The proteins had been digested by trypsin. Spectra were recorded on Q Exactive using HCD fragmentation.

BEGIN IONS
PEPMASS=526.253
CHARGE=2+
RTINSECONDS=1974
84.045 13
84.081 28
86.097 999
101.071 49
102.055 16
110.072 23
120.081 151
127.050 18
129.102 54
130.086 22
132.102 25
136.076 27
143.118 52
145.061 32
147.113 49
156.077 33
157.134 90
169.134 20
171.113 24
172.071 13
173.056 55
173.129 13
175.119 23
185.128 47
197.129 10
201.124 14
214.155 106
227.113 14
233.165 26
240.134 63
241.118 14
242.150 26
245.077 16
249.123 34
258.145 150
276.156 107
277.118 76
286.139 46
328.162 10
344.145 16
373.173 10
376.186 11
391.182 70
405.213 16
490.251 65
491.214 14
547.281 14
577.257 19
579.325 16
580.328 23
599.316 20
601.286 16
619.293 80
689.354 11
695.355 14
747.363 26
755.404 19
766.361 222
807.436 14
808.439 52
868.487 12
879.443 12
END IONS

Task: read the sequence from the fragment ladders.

Precursor (2+) at m/z 526.253: neutral mass 1050.491 Da.

y fragments, read from the C-terminus, starting with one water and one proton (19.018):
y1 147.113: +128.095 = K
y2 276.156: +129.043 = E
y3 391.182: +115.026 = D
y4 490.251: +99.069 = V
y5 619.293: +129.042 = E
y6 766.361: +147.068 = F
y7 879.443: +113.082 = L/I
Mass difference, last y ion to MH+: 172.06 = a gap, perhaps D + G

Start at 1.007 (a proton) and follow the b series from the N-terminus:
b2 173.056: +172.049 = a gap, perhaps D + G
b3 286.139: +113.083 = L/I

Reading, N- to C-terminus: <172.049>LFEVDEK (unresolved stretches are given as masses). L stands for leucine or isoleucine, which have the same mass.

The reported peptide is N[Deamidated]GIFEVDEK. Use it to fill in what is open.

The gap of 172.049 is N[Deamidated]G, calculated 172.048.
Its calculated mass is 1050.487 Da, and the precursor gives 1050.491.

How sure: high
Peak assignments:
imm E-H2O: 84.045
imm K-NH3: 84.081
imm L/I: 86.097
imm E: 102.055
imm F: 120.081
y1-H2O+: 129.102
y1-NH3+: 130.086
int(GI-CO): 143.118
a2+: 145.061
y1+: 147.113
int(GI): 171.113
b2+: 173.056
int(DE): 245.077
int(FE-CO): 249.123
a3+: 258.145
y2+: 276.156
int(FE): 277.118
b3+: 286.139
int(EVD): 344.145
y3-H2O+: 373.173
int(FEV): 376.186
y3+: 391.182
y4+: 490.251
int(FEVD): 491.214
y5-H2O+: 601.286
y5+: 619.293
y6+: 766.361
y7+: 879.443